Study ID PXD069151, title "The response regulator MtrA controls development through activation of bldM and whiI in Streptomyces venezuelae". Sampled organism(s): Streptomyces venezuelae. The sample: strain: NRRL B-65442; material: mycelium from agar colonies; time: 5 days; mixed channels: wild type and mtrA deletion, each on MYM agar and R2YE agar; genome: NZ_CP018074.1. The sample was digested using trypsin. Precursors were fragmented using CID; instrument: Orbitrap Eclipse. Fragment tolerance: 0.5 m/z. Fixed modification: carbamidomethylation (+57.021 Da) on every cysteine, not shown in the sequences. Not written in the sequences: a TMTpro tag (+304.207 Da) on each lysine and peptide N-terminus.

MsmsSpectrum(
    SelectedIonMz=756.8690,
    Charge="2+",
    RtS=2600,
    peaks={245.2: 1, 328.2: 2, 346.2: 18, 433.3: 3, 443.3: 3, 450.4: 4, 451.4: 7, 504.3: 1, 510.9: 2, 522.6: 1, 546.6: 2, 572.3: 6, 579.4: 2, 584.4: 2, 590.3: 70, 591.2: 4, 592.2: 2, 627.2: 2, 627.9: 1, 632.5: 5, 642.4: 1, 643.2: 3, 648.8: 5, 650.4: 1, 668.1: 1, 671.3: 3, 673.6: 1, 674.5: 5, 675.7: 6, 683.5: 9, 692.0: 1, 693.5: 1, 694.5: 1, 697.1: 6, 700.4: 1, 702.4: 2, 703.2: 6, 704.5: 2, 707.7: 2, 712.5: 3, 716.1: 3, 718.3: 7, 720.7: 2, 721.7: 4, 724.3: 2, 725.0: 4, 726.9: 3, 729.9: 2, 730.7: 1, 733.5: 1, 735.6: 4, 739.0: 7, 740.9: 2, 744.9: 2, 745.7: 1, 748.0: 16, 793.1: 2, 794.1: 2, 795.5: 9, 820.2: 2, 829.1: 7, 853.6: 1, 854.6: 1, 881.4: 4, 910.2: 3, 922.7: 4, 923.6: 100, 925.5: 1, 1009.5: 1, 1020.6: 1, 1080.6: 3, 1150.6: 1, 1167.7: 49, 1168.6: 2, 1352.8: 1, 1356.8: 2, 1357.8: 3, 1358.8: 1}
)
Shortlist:
  QAQYQPM[Oxidation]PTE 99%
Monoisotopic mass: 1511.7251 Da; Precursor error: -1.1 ppm; Matched intensity: 64%; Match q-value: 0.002; Source protein: ATP synthase subunit alpha (atpA, A0A5P2ANE4); Position in protein: 434-443; Organism: Streptomyces venezuelae; Neutral mass: 1511.723 Da; Residues whose order the peaks leave open: A2-Q3, P6-M7, P8-E10
Ion assignments: 346.2 y(3), 590.3 y(5), 718.3 y(6), 881.4 y(7), 1080.6 y(9), 433.3 b(1), 632.5 b(3), 795.5 b(4), 923.6 b(5), 1167.7 b(7), 572.3 y(5)-H2O, 748.0 p-H2O++, 591.2 y(5) M+1, 1168.6 b(7) M+1